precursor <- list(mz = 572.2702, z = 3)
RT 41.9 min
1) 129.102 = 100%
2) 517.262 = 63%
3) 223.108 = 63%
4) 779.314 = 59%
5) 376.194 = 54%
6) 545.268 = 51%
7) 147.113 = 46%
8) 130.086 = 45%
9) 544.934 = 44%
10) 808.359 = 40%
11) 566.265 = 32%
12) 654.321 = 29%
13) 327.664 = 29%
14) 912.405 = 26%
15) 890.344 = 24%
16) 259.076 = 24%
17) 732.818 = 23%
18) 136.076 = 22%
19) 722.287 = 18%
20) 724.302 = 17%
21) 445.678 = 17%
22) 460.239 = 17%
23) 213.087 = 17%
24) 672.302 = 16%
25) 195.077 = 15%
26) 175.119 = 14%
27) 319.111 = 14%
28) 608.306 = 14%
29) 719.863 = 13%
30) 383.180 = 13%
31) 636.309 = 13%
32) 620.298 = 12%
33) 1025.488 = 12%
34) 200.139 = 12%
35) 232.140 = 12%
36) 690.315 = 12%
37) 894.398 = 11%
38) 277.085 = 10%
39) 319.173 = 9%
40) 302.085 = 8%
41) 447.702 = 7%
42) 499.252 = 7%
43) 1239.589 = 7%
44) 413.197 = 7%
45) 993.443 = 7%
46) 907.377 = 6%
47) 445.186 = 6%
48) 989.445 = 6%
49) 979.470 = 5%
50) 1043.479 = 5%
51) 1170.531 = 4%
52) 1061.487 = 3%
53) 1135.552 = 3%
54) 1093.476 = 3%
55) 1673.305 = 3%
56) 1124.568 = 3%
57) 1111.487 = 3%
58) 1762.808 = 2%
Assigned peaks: 129.10 y1-H2O, 130.09 y1-NH3, 147.11 y1, 213.09 b2-CH4SO, 259.08 b2-H2O, 277.09 b2, 327.66 y6++, 383.18 y7-H2O++, 447.70 y8-H2O++, 460.24 y4, 499.25 y5-H2O, 517.26 y5, 566.27 parent-H2O+++, 620.30 y11++, 636.31 y6-H2O, 654.32 y6, 672.30 b6-H2O, 690.32 b6, 719.86 y13++, 894.40 y8-H2O, 912.41 y8, 1025.49 y9, 1043.48 b9-H2O, 1061.49 b9, 1124.57 y10, 1239.59 y11
First choice: EM[+15.9949]AKDVIEEHGPSEK
P(correct): 99%
Chemical formula: C71H115N19O28S
Error: +0.5 ppm
Share of listed intensity explained: 49%
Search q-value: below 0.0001
Species: Homo sapiens
Measured neutral mass: 1713.789 Da

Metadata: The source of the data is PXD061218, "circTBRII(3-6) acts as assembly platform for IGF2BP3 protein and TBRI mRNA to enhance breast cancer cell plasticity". Sample species: Homo sapiens. Peptides were produced with trypsin as the protease. The peptide ions were fragmented by HCD; the mass spectrometer was Orbitrap Exploris 480.